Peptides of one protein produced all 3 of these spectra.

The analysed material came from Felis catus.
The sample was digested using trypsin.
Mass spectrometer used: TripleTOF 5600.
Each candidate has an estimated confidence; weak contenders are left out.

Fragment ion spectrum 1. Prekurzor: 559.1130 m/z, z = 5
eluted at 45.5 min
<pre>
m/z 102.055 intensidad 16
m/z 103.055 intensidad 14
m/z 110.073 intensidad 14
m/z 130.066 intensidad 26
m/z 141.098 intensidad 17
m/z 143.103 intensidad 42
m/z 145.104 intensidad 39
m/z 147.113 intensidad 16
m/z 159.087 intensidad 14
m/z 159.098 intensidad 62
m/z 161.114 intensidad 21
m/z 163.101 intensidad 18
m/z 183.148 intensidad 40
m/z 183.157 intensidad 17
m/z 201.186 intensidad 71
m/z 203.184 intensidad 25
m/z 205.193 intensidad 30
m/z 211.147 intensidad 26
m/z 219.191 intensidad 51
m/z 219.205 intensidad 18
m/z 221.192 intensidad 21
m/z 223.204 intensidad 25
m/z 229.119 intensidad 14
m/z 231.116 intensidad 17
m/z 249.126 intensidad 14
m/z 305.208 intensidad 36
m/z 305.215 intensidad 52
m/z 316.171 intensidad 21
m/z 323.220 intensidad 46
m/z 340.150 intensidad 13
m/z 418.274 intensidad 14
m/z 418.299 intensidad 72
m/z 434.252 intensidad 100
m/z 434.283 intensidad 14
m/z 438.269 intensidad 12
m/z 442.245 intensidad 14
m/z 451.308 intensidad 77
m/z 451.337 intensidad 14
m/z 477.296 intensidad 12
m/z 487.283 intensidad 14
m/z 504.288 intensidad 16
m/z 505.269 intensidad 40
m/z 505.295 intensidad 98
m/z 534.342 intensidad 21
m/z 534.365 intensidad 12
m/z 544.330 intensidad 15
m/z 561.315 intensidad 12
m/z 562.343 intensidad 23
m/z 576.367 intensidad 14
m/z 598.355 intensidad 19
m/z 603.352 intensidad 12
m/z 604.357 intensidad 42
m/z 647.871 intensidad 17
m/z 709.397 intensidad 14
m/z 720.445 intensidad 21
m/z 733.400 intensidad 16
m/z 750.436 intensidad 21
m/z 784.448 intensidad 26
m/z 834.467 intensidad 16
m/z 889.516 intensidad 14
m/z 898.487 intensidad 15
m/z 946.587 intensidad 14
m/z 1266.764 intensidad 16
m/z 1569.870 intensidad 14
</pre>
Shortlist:
1. (itraq8)-EAVEK(itraq8)EFEPLLNWM(ox)K(itraq8)	secure
Ions assigned: immonium E (102.055) | intact tag (305.215) | b1 (434.252) | internal-PLLN (438.269) | a2 (477.296) | b2-H2O (487.283) | b2 (505.295) | a3 (576.367) | y2 (598.355) | b3 (604.357) | b6 2+ (647.871) | b4 (733.400) | y3 (784.448) | b9 2+ (834.467) | y4 (898.487)

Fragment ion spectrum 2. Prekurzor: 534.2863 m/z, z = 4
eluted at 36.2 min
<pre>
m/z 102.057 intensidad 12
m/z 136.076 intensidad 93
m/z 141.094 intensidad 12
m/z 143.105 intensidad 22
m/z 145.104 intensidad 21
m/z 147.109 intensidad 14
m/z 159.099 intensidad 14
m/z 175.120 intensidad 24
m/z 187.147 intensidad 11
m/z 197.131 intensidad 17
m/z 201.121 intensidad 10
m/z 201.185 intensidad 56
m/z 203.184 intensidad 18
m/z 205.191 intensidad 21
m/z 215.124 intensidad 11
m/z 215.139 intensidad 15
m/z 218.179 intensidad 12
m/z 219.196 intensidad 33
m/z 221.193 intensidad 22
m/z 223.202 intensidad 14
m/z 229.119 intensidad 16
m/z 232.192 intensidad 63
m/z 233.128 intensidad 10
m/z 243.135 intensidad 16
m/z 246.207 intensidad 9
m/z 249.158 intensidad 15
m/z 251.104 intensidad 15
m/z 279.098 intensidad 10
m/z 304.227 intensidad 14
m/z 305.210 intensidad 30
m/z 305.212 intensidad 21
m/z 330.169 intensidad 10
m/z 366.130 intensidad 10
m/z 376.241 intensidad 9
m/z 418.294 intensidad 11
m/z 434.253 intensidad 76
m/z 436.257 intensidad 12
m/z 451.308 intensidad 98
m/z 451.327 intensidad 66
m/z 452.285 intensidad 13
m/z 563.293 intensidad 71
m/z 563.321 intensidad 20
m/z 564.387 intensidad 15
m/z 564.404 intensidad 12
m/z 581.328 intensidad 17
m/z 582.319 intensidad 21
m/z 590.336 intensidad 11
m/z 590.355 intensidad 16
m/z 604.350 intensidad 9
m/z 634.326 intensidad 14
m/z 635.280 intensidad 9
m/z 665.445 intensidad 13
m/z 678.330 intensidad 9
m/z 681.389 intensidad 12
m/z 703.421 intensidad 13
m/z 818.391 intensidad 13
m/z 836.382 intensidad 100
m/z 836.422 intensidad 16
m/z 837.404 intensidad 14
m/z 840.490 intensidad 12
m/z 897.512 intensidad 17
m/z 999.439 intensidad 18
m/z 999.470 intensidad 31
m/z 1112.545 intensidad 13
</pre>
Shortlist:
1. (itraq8)-EEASDYLELDTIK(itraq8)	secure
Ions assigned: immonium Y (136.076) | intact tag (305.210) | internal-SDY (366.130) | b1 (434.253) | y1 (451.327) | b2 (563.293) | y2 (564.404) | b3 (634.326) | y3 (665.445) | b5-H2O (818.391) | b5 (836.382) | b6 (999.470) | b7 (1112.545)

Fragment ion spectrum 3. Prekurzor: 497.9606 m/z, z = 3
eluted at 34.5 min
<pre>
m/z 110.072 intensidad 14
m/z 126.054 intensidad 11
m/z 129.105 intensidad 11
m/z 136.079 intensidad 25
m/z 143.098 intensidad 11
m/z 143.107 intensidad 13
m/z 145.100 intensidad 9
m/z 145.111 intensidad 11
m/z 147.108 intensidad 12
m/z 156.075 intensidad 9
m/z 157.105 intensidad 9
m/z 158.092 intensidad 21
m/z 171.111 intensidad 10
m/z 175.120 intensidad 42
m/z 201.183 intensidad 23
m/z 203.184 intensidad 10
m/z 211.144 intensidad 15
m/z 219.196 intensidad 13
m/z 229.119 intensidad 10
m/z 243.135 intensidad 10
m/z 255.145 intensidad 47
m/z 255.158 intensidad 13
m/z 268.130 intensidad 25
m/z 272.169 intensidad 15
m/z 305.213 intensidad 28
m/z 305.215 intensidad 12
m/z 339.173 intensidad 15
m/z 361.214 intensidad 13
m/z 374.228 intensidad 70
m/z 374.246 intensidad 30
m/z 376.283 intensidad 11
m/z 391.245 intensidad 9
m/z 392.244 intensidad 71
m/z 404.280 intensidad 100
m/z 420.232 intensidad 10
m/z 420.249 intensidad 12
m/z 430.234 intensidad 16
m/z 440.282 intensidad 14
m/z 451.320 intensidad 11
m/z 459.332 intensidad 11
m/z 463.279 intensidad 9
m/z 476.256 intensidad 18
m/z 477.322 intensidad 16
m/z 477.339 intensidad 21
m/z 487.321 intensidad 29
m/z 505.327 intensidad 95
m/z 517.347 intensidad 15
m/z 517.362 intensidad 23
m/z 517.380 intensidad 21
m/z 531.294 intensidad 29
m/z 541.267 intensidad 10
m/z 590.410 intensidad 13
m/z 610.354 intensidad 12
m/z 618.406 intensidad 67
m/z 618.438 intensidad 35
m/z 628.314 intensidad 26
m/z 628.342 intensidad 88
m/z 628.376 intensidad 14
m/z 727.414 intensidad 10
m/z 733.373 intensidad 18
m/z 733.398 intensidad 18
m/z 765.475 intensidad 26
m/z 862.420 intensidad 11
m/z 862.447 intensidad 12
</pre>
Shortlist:
1. (itraq8)-SILFVPTSAPR	secure
Ions assigned: y1-NH3 (158.092) | y1 (175.120) | y2-NH3 (255.145) | y2 (272.169) | intact tag (305.213) | internal-ILF (374.246) | b1 (392.244) | y4 (430.234) | a2 (477.339) | b2-H2O (487.321) | b2 (505.327) | y5 (531.294) | a3 (590.410) | b3 (618.406) | y6 (628.342) | y7 (727.414) | b4 (765.475)

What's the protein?
Histidine kinase/HSP90-like ATPase domain-containing protein (HSP90B1, A0ABI7Y6C6).

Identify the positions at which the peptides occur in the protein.
EEASDYLELDTIK (253-265), SILFVPTSAPR (385-395), EAVEKEFEPLLNWMK (609-623).

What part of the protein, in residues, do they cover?
5% (39 of 752 residues).